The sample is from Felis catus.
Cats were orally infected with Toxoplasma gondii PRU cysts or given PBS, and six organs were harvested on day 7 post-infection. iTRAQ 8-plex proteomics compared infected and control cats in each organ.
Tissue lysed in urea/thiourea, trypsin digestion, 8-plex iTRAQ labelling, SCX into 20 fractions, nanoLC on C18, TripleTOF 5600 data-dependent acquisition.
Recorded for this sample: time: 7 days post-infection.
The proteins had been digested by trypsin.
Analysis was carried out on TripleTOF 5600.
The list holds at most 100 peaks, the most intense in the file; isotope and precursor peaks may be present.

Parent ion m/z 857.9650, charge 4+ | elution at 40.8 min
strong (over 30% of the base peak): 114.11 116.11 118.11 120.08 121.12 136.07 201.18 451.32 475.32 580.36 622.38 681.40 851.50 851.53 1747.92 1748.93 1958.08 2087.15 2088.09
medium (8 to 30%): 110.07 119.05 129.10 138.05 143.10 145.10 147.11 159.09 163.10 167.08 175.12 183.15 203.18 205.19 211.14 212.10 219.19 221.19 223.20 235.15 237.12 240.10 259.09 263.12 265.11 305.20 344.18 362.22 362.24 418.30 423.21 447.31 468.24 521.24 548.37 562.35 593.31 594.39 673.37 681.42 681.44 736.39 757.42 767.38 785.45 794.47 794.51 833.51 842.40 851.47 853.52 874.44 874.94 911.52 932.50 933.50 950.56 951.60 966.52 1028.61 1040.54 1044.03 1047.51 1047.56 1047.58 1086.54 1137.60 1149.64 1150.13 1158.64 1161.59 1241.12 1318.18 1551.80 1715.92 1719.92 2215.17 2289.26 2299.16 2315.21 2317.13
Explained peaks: 451.32 -> y1 +K[iTRAQ8plex], 580.36 -> y2 +E, 681.40 -> y3 +T, 851.50 -> y5 +GI, 736.39 -> y10++, 362.24 -> b1 +[iTRAQ8plex]-G, 475.32 -> b2 +L, 622.38 -> b3 +F, 785.45 -> b4 +Y, 932.50 -> b5 +F, 1047.56 -> b6 +D, 1161.59 -> b7 +N, 1551.80 -> b10 +SFR, 1747.92 -> b12 +PV, 1958.08 -> b14 +PL, 1044.03 -> b15++ +E, 2215.17 -> b16 +Q, 1318.18 -> b20++, 562.35 -> y2-H2O, 833.51 -> y5-H2O, 2299.16 -> b17-NH3, 447.31 -> a2, 594.39 -> a3, 1719.92 -> a12, 344.18 -> ITE internal, 136.07 -> Imm-Y, 114.11 -> reporter, 116.11 -> reporter, 118.11 -> reporter, 121.12 -> reporter, 933.50 -> b5 isotope, 1748.93 -> b12 isotope
Sequences that fit:
#1 [iTRAQ8plex]-GLFYFDNSFRPVPLEQTYVGITEK[iTRAQ8plex] (secure)
Calculated mass: 3427.8278 Da
Error: +0.9 ppm
Explained intensity: 47%
Backbone bonds with an ion: 17 of 23
Organism: Felis catus